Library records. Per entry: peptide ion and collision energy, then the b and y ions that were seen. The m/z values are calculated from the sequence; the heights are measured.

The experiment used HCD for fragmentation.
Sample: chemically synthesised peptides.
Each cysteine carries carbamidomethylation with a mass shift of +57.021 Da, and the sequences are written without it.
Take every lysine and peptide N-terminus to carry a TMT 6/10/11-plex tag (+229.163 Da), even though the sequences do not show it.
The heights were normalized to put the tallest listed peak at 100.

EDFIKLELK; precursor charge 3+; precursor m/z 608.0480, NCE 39
474.240: 100.00 b2
674.952: 95.02 y7++
376.276: 64.01 y1
489.360: 58.01 y2
546.329: 52.98 b5++
667.392: 50.98 b7++
732.466: 41.99 y8++
618.402: 40.99 y3
731.486: 40.99 y4
359.213: 30.00 b1
602.871: 29.00 b6++
544.876: 27.00 y5++
621.308: 26.00 b3
723.934: 25.00 b8++
601.418: 18.01 y6++
734.392: 18.01 b4

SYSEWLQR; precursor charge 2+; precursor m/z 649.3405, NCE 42
696.340: 100.00 b4
175.119: 83.01 y1
317.202: 41.99 b1
567.298: 29.00 b3
602.341: 28.00 y4
882.419: 27.00 b5
480.266: 17.00 b2
303.178: 12.00 y2
416.262: 9.00 y3
818.416: 6.00 y6
995.504: 6.00 b6
981.479: 5.00 y7
731.383: 4.00 y5

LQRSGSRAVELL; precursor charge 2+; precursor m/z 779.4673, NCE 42
771.467: 100.00 b5
657.378: 45.00 b10++
343.254: 37.99 b1
507.804: 22.00 b7++
471.313: 20.00 b2
700.435: 14.00 y6
931.521: 14.00 y9
245.186: 12.00 y2
713.920: 12.00 b11++
132.102: 11.00 y1
543.323: 8.00 b8++
844.489: 8.00 y8
858.500: 8.00 b6
592.857: 7.00 b9++
544.315: 6.00 y10++
627.414: 6.00 b3
1087.622: 3.00 y10
429.753: 2.00 b6++
608.344: 2.00 y11++
1215.680: 2.00 y11
1313.749: 2.00 b10

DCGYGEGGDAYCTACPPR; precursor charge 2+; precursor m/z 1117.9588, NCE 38
345.197: 100.00 b1
1095.471: 89.55 y9
369.224: 84.86 y3
1140.447: 56.98 b9
562.249: 45.34 b3
725.313: 45.34 b4
911.377: 41.87 b6
505.228: 37.21 b2
782.334: 27.91 b5
1211.484: 27.91 b10
175.119: 26.73 y1
1324.541: 24.41 y12
529.255: 23.25 y4
600.292: 19.76 y5
701.340: 16.28 y6
861.371: 15.11 y7
1510.605: 13.95 y14
272.172: 11.63 y2
968.398: 11.63 b7
1024.434: 11.63 y8
1025.420: 11.63 b8
1374.547: 11.63 b11
1210.498: 5.81 y10
1267.519: 4.65 y11
1890.720: 4.65 y17
1453.583: 3.49 y13
1534.578: 3.49 b12
1635.625: 3.49 b13
1730.690: 3.49 y16
1673.668: 2.33 y15
1706.662: 2.33 b14
1866.693: 1.16 b15

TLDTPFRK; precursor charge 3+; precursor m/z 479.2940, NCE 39
439.276: 100.00 y5++
559.329: 74.02 b3
376.276: 20.00 y1
660.377: 14.00 b4
331.218: 12.00 b1
444.302: 11.00 b2
388.753: 9.00 y4++
530.803: 3.00 b7++
553.332: 3.00 y7++
496.790: 2.00 y6++
266.692: 1.00 y2++
904.498: 1.00 b6

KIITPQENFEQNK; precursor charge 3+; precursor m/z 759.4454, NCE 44
350.760: 100.00 b2++
587.428: 91.02 b1
294.218: 79.00 b1++
407.302: 77.98 b3++
457.826: 72.02 b4++
376.276: 60.99 y1
490.319: 50.00 y2
700.512: 43.99 b2
813.596: 35.01 b3
618.377: 34.01 y3
570.381: 32.01 b6++
914.644: 26.00 b4
747.420: 22.00 y4
634.903: 10.00 b7++
691.924: 8.00 b8++
894.488: 8.00 y5
1008.531: 8.00 y6
506.352: 4.00 b5++

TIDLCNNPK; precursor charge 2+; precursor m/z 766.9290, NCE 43
559.329: 100.00 b3
473.328: 91.02 y2
331.218: 54.98 b1
376.276: 24.00 y1
444.302: 17.00 b2
672.413: 16.00 b4
587.371: 9.00 y3
832.444: 9.00 b5
946.487: 9.00 b6
1060.529: 7.00 b7
701.414: 6.00 y4
861.445: 5.00 y5
974.529: 4.00 y6
1089.556: 2.00 y7

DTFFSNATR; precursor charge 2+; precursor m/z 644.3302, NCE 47
175.119: 100.00 y1
345.197: 56.01 b1
446.245: 46.00 b2
593.313: 46.00 b3
740.382: 16.00 b4
276.167: 12.00 y2
943.463: 11.00 y8
347.204: 10.00 y3
827.414: 9.00 b5
548.279: 6.00 y5
941.457: 6.00 b6
461.247: 5.00 y4
695.347: 4.00 y6
842.416: 3.00 y7